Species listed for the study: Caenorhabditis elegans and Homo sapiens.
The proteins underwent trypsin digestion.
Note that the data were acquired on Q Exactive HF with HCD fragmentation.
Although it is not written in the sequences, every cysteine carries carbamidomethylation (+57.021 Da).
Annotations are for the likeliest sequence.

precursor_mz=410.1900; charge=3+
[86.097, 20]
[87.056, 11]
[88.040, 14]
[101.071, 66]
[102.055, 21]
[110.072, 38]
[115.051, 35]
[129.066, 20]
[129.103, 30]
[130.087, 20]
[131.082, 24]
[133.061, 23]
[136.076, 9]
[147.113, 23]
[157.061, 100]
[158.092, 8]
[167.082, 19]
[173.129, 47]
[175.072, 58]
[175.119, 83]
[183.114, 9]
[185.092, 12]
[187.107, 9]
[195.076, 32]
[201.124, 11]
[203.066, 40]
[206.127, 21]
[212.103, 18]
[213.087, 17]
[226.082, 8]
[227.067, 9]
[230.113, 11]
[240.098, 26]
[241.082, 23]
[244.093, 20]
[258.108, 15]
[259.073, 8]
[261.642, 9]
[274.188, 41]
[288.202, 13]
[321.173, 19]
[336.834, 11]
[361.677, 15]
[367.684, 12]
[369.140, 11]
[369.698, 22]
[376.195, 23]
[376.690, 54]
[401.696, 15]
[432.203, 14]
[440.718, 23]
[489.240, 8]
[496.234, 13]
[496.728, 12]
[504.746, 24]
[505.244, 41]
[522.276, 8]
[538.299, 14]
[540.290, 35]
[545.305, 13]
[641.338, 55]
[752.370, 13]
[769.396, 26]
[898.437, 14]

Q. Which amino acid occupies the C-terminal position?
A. That is arginine (R).

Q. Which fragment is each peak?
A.
y1 +R: 175.119
y2 +V: 274.188
y3^2 +H: 206.127
y4 +E: 540.290
y5 +T: 641.338
y5^2: 321.173
y6 +Q: 769.396
y7 +E: 898.437
b2 +SD: 203.066
y1-NH3: 158.092
y4-H2O: 522.276
y4-H2O^2: 261.642
y6-NH3: 752.370
y6-H2O^2: 376.195
y6-NH3^2: 376.690
y7-H2O^2: 440.718
y8-H2O^2: 504.746
y8-NH3^2: 505.244
a2: 175.072
internal-QT-H2O: 212.103
internal-QT: 230.113
internal-QE-H2O: 240.098
internal-DQ: 244.093
internal-QE: 258.108
Imm-D: 88.040
Imm-Q: 101.071
Imm-E: 102.055
Imm-H: 110.072

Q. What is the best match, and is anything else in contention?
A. SDQEQTEHVR (99%)

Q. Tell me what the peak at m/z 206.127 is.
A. You are looking at y3^2 at m/z 206.127, which corresponds to the last 3 residues (HVR), charge 2+.

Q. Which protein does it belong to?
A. Mitochondrial Ribosomal Protein, Small (mrps-22, Q9U3Q0, Caenorhabditis elegans), residues 327 to 336.

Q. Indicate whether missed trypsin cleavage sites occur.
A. The peptide contains none.